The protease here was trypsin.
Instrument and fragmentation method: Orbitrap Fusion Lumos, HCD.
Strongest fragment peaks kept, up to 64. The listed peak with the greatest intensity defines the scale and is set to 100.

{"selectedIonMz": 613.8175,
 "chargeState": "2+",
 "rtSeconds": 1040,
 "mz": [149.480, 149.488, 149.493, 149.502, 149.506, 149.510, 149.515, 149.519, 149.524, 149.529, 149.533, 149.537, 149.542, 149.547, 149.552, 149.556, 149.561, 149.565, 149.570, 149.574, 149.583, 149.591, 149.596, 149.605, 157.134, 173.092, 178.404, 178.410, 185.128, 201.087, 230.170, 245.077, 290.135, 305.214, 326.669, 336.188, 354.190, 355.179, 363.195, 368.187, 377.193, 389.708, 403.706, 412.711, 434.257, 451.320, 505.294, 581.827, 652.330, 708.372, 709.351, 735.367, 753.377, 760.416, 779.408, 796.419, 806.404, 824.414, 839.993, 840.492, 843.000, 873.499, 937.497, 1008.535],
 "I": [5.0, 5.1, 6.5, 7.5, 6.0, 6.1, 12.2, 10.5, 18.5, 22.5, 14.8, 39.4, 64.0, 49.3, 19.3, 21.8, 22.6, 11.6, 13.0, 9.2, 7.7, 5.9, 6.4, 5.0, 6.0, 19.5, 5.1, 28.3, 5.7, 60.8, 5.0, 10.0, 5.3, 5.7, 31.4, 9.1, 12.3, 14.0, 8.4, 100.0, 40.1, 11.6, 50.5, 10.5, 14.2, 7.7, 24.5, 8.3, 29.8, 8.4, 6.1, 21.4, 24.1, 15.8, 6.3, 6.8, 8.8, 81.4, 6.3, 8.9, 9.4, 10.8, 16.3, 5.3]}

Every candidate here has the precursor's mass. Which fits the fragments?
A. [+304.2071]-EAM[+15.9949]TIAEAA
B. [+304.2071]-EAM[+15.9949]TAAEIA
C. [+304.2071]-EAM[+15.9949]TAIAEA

C, i.e. [+304.2071]-EAM[+15.9949]TAIAEA. Per candidate, the matched b and y ions number 6 for A, 5 for B and 8 for C.

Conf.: 99%
Peak labels: 201.087 = y2-H2O, 290.135 = y3, 305.214 = intact tag, 434.257 = b1, 505.294 = b2, 652.330 = b3, 735.367 = b4-H2O, 753.377 = b4, 760.416 = b5-CH4SO, 796.419 = a5, 806.404 = b5-H2O, 824.414 = b5, 873.499 = b6-CH4SO, 937.497 = b6, 1008.535 = b7